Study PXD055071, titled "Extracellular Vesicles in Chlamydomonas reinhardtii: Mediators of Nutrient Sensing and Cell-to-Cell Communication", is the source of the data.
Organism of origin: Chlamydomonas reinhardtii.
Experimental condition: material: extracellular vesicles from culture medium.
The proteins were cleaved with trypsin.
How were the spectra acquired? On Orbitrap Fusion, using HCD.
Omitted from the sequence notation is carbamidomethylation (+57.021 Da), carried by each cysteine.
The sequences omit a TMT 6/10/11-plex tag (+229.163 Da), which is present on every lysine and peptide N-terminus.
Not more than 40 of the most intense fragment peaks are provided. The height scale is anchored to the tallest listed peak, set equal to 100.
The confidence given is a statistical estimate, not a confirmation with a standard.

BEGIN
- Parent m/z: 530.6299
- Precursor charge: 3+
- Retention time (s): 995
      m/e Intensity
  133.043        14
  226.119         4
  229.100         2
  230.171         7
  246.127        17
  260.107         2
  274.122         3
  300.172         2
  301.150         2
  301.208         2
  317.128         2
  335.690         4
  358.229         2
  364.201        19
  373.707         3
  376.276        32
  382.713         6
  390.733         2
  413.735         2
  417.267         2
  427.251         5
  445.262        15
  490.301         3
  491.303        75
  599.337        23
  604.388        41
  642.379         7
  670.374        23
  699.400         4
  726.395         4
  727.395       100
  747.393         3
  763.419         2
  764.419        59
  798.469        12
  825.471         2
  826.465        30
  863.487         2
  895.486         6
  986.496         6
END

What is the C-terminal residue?
K = lysine.

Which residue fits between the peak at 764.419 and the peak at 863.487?
They sit 99.068 apart, and that matches valine (V) (residue mass 99.068).

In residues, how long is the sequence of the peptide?
It has 12 residues.

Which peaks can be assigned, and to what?
133.043  imm C(cam)
226.119  PGA internal
230.171  whole tag
246.127  CI-CO internal
260.107  VC internal
274.122  CI internal
301.208  b1
317.128  GVC internal
358.229  b2
373.707  y4-H2O++
376.276  y1
382.713  y4++
417.267  a3
427.251  b3-H2O
445.262  b3
491.303  y2
599.337  b5
604.388  y3
642.379  a6
670.374  b6
699.400  a7
727.395  b7
747.393  y4-NH3
764.419  y4
798.469  a8
826.465  b8
863.487  y5
986.496  b9

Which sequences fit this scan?
* AGSPGAGVCIDK (0.99)

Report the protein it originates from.
Pherophorin domain-containing protein (CHLRE_06g258800v5, A0A2K3DMI5), residues 1245 to 1256; it is shared, with other genes numbering 1.

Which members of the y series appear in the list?
y1, y2, y3, y4 and y5.

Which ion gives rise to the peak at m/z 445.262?
m/z 445.262 is identified as b3, representing the first 3 residues (AGS), charge 1+.